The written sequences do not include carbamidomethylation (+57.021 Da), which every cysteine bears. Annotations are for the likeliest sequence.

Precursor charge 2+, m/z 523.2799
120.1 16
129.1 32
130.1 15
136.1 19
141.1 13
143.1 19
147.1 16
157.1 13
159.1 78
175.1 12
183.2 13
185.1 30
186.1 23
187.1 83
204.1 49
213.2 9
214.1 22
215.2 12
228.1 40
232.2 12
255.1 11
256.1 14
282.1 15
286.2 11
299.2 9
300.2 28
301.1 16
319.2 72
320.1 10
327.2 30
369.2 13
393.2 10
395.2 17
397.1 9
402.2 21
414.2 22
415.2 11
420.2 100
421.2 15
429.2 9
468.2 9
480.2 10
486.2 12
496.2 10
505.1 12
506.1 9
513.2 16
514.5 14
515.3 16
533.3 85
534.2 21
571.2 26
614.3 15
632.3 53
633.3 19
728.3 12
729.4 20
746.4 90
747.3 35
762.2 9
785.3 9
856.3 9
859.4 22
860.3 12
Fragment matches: {"420.2": "y4+", "746.4": "y7+", "533.3": "y5+", "187.1": "b2+", "159.1": "a2+", "319.2": "y3+", "632.3": "y6+", "204.1": "y2+", "747.3": "y7+ isotope", "129.1": "y1-H2O+", "300.2": "b3+", "414.2": "b4+", "859.4": "y8+", "402.2": "y4-H2O+", "534.2": "y5+ isotope", "729.4": "y7-NH3+", "633.3": "y6+ isotope", "147.1": "y1+", "513.2": "b5+", "421.2": "y4+ isotope", "614.3": "y6-H2O+", "282.1": "b3-H2O+", "860.3": "y8+ isotope", "728.3": "y7-H2O+", "496.2": "b5-NH3+", "397.1": "b4-NH3+"}
What it could be:
1) DALNVITN[+0.9840]GK (prob. 0.99)
Calculated mass: 1044.5451 Da; Matched intensity: 63%; Neutral mass: 1044.545 Da

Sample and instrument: Sample species: Plasmodium berghei anka. Sample details: strain: ANKA. Fragments were measured at unit resolution, so match them within 0.5 m/z.